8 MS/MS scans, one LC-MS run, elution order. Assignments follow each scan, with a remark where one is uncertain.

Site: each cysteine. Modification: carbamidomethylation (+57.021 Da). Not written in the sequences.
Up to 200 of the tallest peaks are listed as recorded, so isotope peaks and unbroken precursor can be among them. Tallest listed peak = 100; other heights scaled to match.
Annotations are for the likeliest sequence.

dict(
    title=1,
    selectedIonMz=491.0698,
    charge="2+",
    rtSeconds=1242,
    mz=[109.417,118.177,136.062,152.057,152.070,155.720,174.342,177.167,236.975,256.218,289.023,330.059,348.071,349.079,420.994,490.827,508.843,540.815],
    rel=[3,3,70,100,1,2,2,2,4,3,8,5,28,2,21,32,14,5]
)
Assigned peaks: -
Putative IDs: no confident match
Neutral mass: 980.125 Da

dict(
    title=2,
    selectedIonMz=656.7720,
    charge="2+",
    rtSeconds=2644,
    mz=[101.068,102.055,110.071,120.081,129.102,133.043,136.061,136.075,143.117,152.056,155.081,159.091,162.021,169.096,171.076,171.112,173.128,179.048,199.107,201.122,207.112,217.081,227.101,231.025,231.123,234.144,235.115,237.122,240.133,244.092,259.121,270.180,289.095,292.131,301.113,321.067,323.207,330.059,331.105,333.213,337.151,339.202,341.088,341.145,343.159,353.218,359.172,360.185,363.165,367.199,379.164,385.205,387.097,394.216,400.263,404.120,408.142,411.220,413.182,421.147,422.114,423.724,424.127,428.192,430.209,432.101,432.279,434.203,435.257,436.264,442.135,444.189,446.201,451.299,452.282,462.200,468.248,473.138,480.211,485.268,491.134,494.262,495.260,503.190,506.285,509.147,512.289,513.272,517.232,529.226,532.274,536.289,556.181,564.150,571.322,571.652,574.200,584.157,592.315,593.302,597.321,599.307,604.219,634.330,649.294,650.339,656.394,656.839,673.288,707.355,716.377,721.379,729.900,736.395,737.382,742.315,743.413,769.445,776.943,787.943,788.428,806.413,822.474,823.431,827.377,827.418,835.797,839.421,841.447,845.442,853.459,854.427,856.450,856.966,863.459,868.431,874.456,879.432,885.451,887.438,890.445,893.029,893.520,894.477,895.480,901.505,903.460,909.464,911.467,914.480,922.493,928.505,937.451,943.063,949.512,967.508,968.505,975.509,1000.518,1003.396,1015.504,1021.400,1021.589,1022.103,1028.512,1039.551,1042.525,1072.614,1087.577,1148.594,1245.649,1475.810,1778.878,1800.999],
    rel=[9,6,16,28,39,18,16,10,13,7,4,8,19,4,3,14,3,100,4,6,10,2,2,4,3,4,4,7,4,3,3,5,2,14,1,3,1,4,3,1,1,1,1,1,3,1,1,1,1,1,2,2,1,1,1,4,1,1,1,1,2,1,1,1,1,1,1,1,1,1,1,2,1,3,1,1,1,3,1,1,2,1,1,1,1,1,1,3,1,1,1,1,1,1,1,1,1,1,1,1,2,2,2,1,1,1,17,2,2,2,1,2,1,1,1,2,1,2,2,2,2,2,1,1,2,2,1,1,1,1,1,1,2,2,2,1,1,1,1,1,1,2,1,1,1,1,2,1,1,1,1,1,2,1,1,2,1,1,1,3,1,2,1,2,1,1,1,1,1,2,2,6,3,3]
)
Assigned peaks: y1 +C (179.048), y2 +I (292.131), y3 +S (379.164), y4 +T (480.211), b2 +GI (171.112), b3 +V (270.180), b4 +D (385.205), b6 +QC (673.288), b9 +CTS (1021.400), y4-H2O (462.200), b4-H2O (367.199), b5-H2O (495.260), b9-H2O (1003.396), a2 (143.117), int. VDQ (343.159), int. DQC (404.120), int. CCT (422.114), int. VDQC (503.190), int. CCTS (509.147), int. DQCC (564.150), imm C(cam) (133.043)
Putative IDs: {"GIVDQCCTSIC": "99%"}
Precursor mass error: +2.8 ppm | Intensity explained: 32% | Neutral mass: 1311.529 Da

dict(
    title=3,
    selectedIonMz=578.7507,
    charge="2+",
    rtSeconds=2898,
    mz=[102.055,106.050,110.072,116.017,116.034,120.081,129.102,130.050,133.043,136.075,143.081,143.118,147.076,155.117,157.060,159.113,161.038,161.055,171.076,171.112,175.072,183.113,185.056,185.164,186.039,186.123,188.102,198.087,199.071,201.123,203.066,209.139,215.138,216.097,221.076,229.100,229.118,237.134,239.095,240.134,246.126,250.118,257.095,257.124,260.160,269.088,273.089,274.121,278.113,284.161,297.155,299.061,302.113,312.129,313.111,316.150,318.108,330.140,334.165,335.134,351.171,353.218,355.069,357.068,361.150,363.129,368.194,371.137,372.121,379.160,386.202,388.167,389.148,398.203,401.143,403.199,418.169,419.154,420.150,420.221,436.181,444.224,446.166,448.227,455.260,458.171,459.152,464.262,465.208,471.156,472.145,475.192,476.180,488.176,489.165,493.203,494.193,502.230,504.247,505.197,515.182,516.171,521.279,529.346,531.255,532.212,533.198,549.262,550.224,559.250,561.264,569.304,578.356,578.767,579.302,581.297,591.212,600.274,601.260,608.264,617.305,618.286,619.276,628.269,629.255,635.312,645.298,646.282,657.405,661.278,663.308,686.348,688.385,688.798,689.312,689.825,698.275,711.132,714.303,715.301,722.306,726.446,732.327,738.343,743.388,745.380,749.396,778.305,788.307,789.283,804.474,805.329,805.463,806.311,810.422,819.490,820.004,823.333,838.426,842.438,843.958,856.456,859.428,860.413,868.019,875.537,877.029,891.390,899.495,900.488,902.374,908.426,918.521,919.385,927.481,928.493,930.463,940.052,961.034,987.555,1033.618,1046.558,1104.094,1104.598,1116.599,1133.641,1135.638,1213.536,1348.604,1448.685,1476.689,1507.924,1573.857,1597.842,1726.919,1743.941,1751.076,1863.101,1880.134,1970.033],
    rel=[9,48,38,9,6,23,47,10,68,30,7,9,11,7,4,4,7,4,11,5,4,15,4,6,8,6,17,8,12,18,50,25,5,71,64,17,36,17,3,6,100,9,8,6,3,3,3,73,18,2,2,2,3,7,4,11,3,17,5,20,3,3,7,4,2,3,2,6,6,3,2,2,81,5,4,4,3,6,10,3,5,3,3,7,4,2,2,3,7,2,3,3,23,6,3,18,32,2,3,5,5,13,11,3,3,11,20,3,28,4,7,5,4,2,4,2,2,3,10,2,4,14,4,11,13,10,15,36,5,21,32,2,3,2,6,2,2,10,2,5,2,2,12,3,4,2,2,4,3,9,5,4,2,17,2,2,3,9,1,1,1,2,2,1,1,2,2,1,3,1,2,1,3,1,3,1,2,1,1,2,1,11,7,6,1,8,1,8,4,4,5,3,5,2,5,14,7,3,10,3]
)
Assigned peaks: y1 +S (106.050), y2 +D (221.076), y4 +CL (494.193), b2 +NT (216.097), b3 +N (330.140), b4 +Y (493.203), b5 +G (550.224), b6 +I (663.308), b7 +C (823.333), y2-H2O (203.066), y3-H2O (316.150), b2-H2O (198.087), b2-NH3 (199.071), b3-H2O (312.129), b3-NH3 (313.111), b4-H2O (475.192), b4-NH3 (476.180), b5-H2O (532.212), b5-NH3 (533.198), b6-H2O (645.298), b6-NH3 (646.282), b7-H2O (805.329), b7-NH3 (806.311), a2 (188.102), a4 (465.208), a6 (635.312), int. NYG (335.134), int. TNY-H2O (361.150), int. TNY (379.160), int. CLD (389.148), int. TNYG (436.181), int. GICL (444.224), int. ICLD (502.230), imm C(cam) (133.043), imm Y (136.075)
Putative IDs: {"NTNYGICLDS": "99%"}
Precursor mass error: +0.2 ppm | Intensity explained: 41% | Neutral mass: 1155.487 Da

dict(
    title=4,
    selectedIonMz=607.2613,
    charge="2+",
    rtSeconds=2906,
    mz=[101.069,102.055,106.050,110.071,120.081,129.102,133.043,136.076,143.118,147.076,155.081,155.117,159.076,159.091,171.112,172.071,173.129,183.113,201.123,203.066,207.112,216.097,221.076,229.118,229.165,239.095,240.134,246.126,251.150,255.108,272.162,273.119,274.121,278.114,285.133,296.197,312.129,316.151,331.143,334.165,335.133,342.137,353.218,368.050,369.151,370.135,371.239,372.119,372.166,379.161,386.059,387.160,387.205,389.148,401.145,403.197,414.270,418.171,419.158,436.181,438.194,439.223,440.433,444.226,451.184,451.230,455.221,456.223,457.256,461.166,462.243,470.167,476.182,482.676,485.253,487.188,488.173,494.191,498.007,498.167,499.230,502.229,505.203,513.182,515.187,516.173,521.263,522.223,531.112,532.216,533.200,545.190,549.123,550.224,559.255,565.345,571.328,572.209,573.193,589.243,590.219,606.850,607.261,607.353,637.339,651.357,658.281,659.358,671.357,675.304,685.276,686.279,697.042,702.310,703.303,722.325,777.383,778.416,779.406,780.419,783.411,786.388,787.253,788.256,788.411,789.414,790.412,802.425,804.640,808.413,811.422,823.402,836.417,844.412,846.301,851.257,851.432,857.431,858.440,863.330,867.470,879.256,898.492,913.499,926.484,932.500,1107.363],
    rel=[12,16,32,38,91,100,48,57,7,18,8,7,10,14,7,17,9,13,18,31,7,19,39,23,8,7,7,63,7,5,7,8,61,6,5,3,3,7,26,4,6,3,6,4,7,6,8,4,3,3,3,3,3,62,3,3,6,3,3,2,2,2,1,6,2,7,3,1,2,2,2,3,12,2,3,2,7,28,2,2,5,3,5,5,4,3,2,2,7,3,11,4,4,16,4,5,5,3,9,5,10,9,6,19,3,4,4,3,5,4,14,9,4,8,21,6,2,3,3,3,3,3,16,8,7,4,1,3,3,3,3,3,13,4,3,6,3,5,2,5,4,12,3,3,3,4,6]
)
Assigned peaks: -
Putative IDs: none found
Neutral mass: 1212.508 Da

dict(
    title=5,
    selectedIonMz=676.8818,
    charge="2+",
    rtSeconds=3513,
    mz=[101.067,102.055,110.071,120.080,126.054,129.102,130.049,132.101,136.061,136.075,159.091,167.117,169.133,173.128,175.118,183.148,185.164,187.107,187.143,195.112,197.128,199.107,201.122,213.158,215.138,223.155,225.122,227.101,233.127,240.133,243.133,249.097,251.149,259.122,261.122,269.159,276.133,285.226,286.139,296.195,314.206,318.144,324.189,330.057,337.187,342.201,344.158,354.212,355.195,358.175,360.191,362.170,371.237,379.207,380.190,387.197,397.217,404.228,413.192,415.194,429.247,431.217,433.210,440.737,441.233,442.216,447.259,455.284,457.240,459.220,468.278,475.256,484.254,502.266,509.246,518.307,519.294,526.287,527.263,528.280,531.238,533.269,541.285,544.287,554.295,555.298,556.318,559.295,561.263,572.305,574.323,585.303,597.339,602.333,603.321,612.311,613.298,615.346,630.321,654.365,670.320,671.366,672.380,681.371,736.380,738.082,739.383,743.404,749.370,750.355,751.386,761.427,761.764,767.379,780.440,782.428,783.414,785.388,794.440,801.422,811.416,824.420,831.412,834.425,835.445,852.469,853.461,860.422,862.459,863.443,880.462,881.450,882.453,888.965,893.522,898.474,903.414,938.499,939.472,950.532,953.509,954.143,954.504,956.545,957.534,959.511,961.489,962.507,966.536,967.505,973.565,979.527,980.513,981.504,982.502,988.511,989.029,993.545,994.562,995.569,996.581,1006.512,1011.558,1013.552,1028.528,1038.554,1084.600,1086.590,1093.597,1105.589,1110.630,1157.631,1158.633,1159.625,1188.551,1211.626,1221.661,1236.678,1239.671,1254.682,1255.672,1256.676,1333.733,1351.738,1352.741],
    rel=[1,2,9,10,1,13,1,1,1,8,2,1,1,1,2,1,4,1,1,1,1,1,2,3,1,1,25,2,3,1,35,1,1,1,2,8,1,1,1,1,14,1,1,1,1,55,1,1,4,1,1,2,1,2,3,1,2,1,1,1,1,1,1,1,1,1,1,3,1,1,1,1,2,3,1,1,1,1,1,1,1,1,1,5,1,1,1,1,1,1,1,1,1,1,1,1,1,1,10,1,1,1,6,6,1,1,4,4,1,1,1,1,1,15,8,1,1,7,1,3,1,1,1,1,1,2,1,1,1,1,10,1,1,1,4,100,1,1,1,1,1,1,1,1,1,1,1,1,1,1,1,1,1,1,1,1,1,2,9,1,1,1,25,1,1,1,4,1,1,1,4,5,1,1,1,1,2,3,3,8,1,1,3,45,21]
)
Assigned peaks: y1 +I (132.101), y2 +H (269.159), y3 +Q (397.217), y4 +F (544.287), y5 +K (672.380), y6 +E (801.422), y7 +P (898.474), y8 +I (1011.558), y9 +V (1110.630), b1 +(ac)-S (130.049), b2 +L (243.133), b3 +V (342.201), b4 +I (455.284), b8 (956.545), b9 +Q (1084.600), b10 +H (1221.661), y2-H2O (251.149), y3-H2O (379.207), y3-NH3 (380.190), y4-NH3 (527.263), y6-H2O (783.414), y7-H2O (880.462), y7-NH3 (881.450), y7-H2O^2 (440.737), y8-H2O (993.545), y9-NH3 (1093.597), b2-H2O (225.122), b3-H2O (324.189), a1 (102.055), a2 (215.138), a3 (314.206), int. LV-CO (185.164), int. PE-CO (199.107), int. LV (213.158), int. PE (227.101), int. FQ (276.133), int. PEK-H2O (337.187), int. PEK (355.195), int. KFQ (404.228), int. FQH (413.192), int. IPEK (468.278), int. PEKF (502.266), int. EKFQ (533.269), int. KFQH (541.285), int. PEKFQ (630.321), int. PEKFQH (767.379), imm H (110.071), imm F (120.080), y7-NH3 isotope (882.453)
Putative IDs: {"(ac)-SLVIPEKFQHI": "99%"}
Precursor mass error: -0.7 ppm | Intensity explained: 61% | Neutral mass: 1351.749 Da

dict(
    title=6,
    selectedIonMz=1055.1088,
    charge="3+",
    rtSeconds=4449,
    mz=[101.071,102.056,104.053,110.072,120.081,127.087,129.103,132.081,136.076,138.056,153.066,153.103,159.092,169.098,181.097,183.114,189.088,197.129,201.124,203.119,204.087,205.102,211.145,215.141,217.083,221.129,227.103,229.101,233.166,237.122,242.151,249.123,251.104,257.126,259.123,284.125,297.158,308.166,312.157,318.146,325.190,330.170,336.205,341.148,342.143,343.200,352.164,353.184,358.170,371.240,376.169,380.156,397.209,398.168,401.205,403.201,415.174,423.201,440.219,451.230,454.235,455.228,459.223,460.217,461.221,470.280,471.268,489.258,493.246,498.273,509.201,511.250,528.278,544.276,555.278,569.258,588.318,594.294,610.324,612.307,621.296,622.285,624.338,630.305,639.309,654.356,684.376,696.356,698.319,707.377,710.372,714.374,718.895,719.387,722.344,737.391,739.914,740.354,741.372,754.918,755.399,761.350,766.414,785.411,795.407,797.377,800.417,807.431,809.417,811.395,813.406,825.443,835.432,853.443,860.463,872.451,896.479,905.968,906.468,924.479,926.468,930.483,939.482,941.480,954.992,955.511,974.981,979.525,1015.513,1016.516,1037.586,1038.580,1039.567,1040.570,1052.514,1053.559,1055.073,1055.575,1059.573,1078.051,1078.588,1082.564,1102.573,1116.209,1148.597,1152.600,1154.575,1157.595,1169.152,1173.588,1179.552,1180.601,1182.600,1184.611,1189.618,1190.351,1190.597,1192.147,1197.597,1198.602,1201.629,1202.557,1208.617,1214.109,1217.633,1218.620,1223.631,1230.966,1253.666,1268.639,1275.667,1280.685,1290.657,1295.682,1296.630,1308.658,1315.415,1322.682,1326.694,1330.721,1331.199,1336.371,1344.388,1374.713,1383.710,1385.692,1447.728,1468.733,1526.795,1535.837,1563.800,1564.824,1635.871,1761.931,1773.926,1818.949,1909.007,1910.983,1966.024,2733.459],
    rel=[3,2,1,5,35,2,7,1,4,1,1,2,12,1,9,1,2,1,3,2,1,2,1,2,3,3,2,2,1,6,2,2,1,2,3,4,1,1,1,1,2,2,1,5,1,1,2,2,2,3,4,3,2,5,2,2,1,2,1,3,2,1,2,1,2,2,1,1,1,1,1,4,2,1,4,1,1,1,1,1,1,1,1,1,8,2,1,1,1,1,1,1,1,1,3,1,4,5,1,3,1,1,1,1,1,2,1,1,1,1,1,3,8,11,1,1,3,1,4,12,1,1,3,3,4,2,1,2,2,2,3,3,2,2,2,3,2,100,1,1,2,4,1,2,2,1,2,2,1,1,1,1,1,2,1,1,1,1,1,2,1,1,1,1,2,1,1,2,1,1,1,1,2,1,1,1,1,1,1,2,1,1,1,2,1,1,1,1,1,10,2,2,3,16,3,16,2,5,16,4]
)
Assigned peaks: -
Putative IDs: unknown
Neutral mass: 3162.305 Da

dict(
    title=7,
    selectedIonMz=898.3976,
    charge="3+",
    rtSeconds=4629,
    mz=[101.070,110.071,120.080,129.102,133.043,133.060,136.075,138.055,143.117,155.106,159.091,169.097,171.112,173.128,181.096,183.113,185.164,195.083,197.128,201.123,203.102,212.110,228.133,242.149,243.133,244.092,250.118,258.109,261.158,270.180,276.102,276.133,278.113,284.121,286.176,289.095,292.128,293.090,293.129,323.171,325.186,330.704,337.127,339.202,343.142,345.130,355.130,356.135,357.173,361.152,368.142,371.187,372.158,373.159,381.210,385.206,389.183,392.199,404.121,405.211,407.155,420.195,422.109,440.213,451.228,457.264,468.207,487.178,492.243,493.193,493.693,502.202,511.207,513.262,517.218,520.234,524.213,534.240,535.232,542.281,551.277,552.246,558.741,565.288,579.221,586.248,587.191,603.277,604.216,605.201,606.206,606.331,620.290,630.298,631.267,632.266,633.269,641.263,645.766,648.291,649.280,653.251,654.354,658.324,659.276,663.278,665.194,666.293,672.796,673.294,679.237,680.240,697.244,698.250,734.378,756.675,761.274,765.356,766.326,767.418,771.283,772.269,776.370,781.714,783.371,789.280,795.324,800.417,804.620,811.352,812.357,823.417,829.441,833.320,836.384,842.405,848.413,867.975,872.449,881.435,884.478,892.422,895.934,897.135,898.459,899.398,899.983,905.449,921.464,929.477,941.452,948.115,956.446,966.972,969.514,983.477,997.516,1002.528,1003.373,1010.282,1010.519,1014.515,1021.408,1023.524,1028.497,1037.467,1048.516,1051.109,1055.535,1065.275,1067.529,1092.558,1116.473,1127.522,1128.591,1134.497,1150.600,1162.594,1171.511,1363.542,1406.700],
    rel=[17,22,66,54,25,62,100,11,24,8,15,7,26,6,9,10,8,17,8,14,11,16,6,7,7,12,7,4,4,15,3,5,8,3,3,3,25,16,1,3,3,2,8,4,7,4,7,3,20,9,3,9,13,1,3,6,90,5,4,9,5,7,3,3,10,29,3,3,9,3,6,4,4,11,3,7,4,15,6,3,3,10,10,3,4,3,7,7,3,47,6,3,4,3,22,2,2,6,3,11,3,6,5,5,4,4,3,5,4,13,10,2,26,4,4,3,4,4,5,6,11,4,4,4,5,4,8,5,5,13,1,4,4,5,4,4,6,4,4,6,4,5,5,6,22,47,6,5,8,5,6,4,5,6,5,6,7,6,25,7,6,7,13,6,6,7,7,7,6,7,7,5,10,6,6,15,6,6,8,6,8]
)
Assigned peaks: -
Putative IDs: unknown
Neutral mass: 2692.171 Da

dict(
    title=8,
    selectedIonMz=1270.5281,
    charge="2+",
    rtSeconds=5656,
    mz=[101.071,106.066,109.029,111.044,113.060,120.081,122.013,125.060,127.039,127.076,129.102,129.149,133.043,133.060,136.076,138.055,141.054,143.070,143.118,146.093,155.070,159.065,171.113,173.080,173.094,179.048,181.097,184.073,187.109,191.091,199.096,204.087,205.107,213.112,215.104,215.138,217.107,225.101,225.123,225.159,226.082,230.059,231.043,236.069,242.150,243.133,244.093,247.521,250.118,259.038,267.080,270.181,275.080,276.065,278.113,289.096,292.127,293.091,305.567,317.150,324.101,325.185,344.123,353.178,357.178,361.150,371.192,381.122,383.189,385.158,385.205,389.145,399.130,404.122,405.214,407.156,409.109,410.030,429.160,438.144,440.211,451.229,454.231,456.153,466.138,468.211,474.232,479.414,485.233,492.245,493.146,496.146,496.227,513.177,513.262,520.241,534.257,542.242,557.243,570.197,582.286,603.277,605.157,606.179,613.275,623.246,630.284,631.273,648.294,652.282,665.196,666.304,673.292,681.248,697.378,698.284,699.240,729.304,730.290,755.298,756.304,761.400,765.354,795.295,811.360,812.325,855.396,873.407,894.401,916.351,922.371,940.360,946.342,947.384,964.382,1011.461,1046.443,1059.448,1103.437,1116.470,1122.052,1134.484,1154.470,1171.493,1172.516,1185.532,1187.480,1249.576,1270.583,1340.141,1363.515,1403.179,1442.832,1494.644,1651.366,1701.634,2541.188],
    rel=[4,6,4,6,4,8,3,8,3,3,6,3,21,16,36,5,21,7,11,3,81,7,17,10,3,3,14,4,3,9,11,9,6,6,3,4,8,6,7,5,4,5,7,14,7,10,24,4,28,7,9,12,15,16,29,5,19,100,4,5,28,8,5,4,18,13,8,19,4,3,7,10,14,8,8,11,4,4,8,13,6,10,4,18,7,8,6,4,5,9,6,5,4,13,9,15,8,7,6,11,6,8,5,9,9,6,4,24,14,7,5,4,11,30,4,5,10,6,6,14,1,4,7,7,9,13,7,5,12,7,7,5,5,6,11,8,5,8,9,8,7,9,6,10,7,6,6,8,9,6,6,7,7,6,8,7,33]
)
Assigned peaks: y1 +N (133.060), y2 +C (293.091), y3 +Y (456.153), y4 +N (570.197), y5 +E (699.240), y6 +L (812.325), y8 +YQ (1103.437), b8 (964.382), y2-H2O (275.080), y2-NH3 (276.065), y3-H2O (438.144), y6-NH3 (795.295), y7-H2O (922.371), b9-H2O (1059.448), int. QLE-H2O (353.178), int. LEN (357.178), int. SIC (361.150), int. QLE (371.192), int. ENY-H2O (389.145), int. DQC (404.122), int. LYQ (405.214), int. ENY (407.156), int. QLEN (485.233), int. SLYQ (492.245), int. LENY (520.241), int. YQLE (534.257), imm Q (101.071), imm C(cam) (133.043), imm Y (136.076)
Putative IDs: {"IVDQCCTSICSLYQLENYCN": "90%"}
Precursor mass error: -2.8 ppm | Intensity explained: 28% | Neutral mass: 2539.042 Da

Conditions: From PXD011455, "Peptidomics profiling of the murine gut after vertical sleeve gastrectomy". Species of origin: Mus musculus. The study asks whether raised plasma GLP-1 and PYY after bariatric surgery come from changes in gut hormone production. Peptides were profiled in stomach, intestinal regions and pancreas of mice after vertical sleeve gastrectomy or sham surgery. Conditions of this sample: extract: 80% acetonitrile supernatant, HLB solid phase extraction, reduced and alkylated peptides. The peptides were analyzed without enzymatic digestion. Instrument used: Q Exactive.